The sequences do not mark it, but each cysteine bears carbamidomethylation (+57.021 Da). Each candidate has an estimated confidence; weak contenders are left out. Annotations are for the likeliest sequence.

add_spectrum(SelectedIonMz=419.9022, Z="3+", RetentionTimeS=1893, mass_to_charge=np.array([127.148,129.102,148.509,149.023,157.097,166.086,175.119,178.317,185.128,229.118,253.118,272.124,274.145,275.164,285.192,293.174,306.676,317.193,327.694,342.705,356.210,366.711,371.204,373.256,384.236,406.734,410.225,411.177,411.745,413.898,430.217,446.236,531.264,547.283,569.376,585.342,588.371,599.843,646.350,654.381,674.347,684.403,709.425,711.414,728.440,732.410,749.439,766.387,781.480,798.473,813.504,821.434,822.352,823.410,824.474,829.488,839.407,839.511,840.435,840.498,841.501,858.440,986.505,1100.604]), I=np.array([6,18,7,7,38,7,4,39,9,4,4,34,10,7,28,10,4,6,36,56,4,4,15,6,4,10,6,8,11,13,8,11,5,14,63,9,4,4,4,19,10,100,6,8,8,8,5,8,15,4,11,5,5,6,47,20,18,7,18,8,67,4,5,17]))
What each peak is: 175.119 -> y1, 274.145 -> y5^2, 306.676 -> b5^2, 317.193 -> y3, 356.210 -> b6^2, 384.236 -> b3, 406.734 -> b7^2, 413.898 -> precursor-H2O^3, 430.217 -> z4, 446.236 -> y4, 531.264 -> z5, 547.283 -> y5, 646.350 -> y6, 711.414 -> b6, 728.440 -> c6, 829.488 -> c7, 858.440 -> z8, 986.505 -> z9, 1100.604 -> c10
Peptide: RVQLDVTEAAR
Conf.: 0.99
Formula: C52H92N18O18
Explained intensity: 16%
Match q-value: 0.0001
Order not fixed by the main ion series: R1-V2, L4-D5
Apparently also in the isolation window: GVDPVVVR, 2+, precursor 420.75. Ions: 157.097 -> b2, 272.124 -> b3, 373.256 -> y3, 569.376 -> y5, 684.403 -> y6

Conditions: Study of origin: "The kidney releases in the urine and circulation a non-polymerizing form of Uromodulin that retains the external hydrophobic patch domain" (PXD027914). The protease here was trypsin. Precursors were fragmented using EThcD.